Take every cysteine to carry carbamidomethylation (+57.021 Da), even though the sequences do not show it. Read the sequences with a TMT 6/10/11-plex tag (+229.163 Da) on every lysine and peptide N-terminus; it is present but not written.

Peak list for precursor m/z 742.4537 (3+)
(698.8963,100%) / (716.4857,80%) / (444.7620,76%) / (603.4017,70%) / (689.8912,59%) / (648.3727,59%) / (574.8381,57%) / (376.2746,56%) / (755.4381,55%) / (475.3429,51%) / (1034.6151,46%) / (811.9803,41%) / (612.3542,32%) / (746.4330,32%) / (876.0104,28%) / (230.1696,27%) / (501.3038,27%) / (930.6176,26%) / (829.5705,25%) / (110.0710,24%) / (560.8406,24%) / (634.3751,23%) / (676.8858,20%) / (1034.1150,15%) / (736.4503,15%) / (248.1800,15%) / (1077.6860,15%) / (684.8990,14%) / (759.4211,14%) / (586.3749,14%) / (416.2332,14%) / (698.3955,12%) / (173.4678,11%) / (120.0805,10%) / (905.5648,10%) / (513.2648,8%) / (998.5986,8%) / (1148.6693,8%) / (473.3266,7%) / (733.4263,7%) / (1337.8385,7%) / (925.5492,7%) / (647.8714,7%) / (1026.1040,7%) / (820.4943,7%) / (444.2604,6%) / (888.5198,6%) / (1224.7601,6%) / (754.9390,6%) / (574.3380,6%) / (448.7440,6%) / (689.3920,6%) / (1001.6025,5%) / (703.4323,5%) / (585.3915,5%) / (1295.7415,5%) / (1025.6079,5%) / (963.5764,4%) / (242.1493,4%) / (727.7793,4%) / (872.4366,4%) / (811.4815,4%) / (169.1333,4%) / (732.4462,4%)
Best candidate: ADKDLFFTILQVK (confidence 0.99)
PTMs: only the fixed ones | Precursor error: -2.1 ppm | Intensity explained: 73% | Taxon: Chaetomium thermophilum
Annotation: 376.2746 [y1], 475.3429 [y2], 603.4017 [y3], 716.4857 [y4], 829.5705 [y5], 930.6176 [y6], 1077.6860 [y7], 1224.7601 [y8], 1337.8385 [y9], 905.5648 [y11^2+], 416.2332 [b2], 888.5198 [b4], 444.7620 [b4^2+], 1001.6025 [b5], 501.3038 [b5^2+], 1148.6693 [b6], 574.8381 [b6^2+], 1295.7415 [b7], 648.3727 [b7^2+], 698.8963 [b8^2+], 755.4381 [b9^2+], 811.9803 [b10^2+], 876.0104 [b11^2+], 925.5492 [b12^2+], 585.3915 [y3-18], 586.3749 [y3-17], 689.8912 [b8-18^2+], 746.4330 [b9-18^2+], 736.4503 [precursor-18^3+], 242.1493 [internal-LQ], 120.0805 [imm(F)], 230.1696 [intact tag]

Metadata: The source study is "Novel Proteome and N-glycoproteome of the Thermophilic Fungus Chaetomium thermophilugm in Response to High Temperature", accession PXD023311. The sample analysed here came from Thermochaetoides thermophila. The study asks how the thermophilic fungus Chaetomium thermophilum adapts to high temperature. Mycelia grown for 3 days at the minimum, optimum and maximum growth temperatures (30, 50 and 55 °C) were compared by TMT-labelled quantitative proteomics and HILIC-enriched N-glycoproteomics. Recorded for this sample: strain: CGMCC 3.17990; material: mycelium; medium: CCM medium; time: 3 days growth; temperature: 30, 50 and 55 °C mixed in one TMT set; fraction: 5. The peptides result from digestion with trypsin. Fragmentation was carried out by HCD, with Q Exactive Plus as the instrument.